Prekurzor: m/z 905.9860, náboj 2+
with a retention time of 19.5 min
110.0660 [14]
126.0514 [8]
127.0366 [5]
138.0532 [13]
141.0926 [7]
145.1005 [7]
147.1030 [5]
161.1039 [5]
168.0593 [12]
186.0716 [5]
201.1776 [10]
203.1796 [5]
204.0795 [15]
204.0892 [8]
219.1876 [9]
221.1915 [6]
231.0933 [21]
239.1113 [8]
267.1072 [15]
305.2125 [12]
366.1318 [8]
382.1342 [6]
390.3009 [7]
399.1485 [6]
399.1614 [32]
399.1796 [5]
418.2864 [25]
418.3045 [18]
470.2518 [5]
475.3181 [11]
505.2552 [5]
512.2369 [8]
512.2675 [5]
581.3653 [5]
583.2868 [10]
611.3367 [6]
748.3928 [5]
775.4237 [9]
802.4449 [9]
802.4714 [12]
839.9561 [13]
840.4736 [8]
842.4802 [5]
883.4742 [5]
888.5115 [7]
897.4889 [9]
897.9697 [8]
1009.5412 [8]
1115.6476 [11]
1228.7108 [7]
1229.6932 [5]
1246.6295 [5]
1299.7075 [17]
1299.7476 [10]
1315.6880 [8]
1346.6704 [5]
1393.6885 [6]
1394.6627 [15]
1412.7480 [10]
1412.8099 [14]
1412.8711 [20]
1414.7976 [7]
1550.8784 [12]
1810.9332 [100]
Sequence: [iTRAQ8plex]-IGPTEPSELAIHEN
Match confidence: confident, 99%
Alternatives: none
PTMs: an iTRAQ 8-plex tag on the N-terminus
Elemental formula: C72[13C]7H127N20[15N]O27
Matched intensity: 26%
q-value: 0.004
Labelled peaks: 305.2125 is intact tag, 382.1342 is y3-NH3, 390.3009 is a1, 399.1614 is y3, 418.3045 is b1, 475.3181 is b2, 505.2552 is y9++, 512.2369 is y4, 583.2868 is y5, 775.4237 is b12++, 802.4714 is b5, 839.9561 is b13++, 1299.7075 is b10, 1393.6885 is y13, 1412.8099 is b11

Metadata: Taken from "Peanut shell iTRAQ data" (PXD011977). Taxon: Arachis hypogaea. Sample conditions: run type: fraction series; material: shell; extract: high-pH reversed-phase peptide fraction; itraq channels: mixed treatment conditions. Cleavage enzyme: trypsin. The experiment used TripleTOF 5600 as its mass spectrometer.